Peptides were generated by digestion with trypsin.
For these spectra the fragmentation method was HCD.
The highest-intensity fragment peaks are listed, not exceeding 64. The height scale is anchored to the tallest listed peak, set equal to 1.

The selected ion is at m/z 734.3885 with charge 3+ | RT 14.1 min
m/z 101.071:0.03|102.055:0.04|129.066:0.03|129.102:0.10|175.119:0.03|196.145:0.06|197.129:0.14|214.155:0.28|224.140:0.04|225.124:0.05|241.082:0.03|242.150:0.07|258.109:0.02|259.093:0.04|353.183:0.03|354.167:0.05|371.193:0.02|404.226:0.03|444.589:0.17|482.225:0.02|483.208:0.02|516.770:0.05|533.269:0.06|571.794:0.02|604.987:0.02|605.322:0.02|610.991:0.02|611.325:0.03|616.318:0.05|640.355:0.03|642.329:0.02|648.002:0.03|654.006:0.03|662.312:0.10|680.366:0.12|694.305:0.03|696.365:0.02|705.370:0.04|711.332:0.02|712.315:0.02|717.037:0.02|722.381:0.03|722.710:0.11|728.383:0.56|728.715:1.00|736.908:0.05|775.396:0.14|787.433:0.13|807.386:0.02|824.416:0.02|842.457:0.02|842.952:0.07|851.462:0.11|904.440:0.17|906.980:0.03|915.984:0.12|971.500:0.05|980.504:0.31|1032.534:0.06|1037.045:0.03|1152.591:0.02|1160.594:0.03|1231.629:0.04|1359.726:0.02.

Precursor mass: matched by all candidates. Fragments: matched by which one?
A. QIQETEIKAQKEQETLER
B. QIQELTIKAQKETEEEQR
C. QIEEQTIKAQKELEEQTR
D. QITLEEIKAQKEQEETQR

It is C, QIEEQTIKAQKELEEQTR. b and y ions matched: 14 for A, 4 for B, 21 for C and 7 for D.

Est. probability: 99%
Ions assigned: 101.071: a1; 102.055: immonium E; 175.119: y1; 214.155: a2; 224.140: b2-H2O; 225.124: b2-NH3; 241.082: internal-EE-H2O; 242.150: b2; 258.109: internal-EQ; 259.093: internal-EE; 353.183: b3-H2O; 354.167: b3-NH3; 371.193: b3; 404.226: y3; 482.225: b4-H2O; 483.208: b4-NH3; 516.770: y8++; 533.269: y4; 571.794: y9-H2O++; 610.991: y15+++; 611.325: y15+++ isotope; 616.318: y10++; 640.355: b11-H2O++; 654.006: y16+++; 662.312: y5; 680.366: y11++; 705.370: b12-NH3++; 711.332: b6-H2O; 712.315: b6-NH3; 728.383: precursor-H2O+++; 728.715: precursor-NH3+++; 736.908: y12++; 775.396: y6; 787.433: y13++; 824.416: b7-H2O; 842.457: y14-H2O++; 842.952: y14-NH3++; 851.462: y14++; 904.440: y7; 906.980: y15-H2O++; 915.984: y15++; 971.500: y16-H2O++; 980.504: y16++; 1032.534: y8; 1037.045: y17++; 1152.591: b10-NH3; 1160.594: y9; 1231.629: y10; 1359.726: y11